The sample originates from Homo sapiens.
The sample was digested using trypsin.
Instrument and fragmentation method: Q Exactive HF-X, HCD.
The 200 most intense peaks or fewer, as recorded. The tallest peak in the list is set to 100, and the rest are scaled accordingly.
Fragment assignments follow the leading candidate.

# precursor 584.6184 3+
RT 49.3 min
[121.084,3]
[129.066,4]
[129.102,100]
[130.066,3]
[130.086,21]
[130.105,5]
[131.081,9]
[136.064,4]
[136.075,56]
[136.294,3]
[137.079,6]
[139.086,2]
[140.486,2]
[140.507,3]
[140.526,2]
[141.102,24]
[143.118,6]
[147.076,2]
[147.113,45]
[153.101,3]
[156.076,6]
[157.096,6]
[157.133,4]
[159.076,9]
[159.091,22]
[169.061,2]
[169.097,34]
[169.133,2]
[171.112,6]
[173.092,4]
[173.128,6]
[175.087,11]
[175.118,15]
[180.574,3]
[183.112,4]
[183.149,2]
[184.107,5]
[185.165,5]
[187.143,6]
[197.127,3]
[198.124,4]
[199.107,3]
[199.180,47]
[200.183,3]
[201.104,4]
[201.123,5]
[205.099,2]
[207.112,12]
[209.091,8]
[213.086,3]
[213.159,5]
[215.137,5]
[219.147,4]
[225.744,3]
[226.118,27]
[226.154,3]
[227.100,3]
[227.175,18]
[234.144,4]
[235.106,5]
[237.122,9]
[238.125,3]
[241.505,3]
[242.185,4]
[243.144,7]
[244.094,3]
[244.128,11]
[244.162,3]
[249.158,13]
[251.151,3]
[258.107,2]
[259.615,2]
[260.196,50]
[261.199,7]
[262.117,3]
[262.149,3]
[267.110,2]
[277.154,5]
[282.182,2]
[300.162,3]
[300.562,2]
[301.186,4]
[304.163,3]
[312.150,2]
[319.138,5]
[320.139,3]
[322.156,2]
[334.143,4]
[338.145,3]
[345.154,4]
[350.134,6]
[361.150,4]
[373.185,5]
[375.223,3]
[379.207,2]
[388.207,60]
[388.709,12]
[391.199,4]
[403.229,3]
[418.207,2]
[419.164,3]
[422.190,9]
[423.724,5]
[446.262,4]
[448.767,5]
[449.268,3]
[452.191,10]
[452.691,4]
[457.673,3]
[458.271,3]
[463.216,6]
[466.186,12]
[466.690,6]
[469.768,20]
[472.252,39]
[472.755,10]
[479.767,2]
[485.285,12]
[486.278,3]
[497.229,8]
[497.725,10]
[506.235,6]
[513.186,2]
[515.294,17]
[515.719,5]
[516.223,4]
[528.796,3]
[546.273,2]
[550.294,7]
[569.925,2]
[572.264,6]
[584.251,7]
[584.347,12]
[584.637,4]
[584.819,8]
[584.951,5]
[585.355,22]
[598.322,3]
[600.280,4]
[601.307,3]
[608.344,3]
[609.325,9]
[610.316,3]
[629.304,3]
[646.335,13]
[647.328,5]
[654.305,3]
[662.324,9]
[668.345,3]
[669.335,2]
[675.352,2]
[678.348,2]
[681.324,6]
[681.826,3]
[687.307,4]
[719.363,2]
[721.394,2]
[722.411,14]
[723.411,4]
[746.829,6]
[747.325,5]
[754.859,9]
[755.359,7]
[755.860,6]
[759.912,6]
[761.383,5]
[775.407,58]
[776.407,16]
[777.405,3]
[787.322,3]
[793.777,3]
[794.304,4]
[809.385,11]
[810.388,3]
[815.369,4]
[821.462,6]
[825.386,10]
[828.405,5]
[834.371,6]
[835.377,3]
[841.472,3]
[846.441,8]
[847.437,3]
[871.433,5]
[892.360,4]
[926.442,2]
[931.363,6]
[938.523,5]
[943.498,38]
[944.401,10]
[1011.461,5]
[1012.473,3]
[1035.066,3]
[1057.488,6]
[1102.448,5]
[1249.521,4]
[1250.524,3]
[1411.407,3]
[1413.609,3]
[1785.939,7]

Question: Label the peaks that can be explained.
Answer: 147.113 [y1], 260.196 [y2], 375.223 [y3], 446.262 [y4], 609.325 [y5], 722.411 [y6], 821.462 [y7], 479.767 [y8++], 681.324 [y12++], 754.859 [y13++], 546.273 [y14+++], 244.128 [b2], 391.199 [b3], 794.304 [b7], 931.363 [b8], 466.186 [b8++], 515.719 [b9++], 572.264 [b10++], 746.829 [b13++], 129.102 [y1-H2O], 130.086 [y1-NH3], 242.185 [y2-H2O], 226.118 [b2-H2O], 227.100 [b2-NH3], 373.185 [b3-H2O], 457.673 [b8-NH3++], 350.134 [int YAD], 463.216 [int LYAD], 136.075 [Y immonium], 130.105 [y1-H2O isotope], 137.079 [Y immonium isotope], 261.199 [y2 isotope], 466.690 [b8++ isotope], 516.223 [b9++ isotope], 681.826 [y12++ isotope], 723.411 [y6 isotope], 747.325 [b13++ isotope], 755.359 [y13++ isotope], 755.860 [y13++ 2nd isotope]

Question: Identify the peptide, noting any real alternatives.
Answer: DKFNECGHVLYADIK
Probability: 99%
Probable co-eluting peptide: SAWYM[Oxidation]GPVSR, 2+, precursor 585.27. Ions: 159.076 [b2], 175.118 [y1], 262.149 [y2], 345.154 [b3], 458.271 [y4], 515.294 [y5], 662.324 [y6], 825.386 [y7], 1011.461 [y8]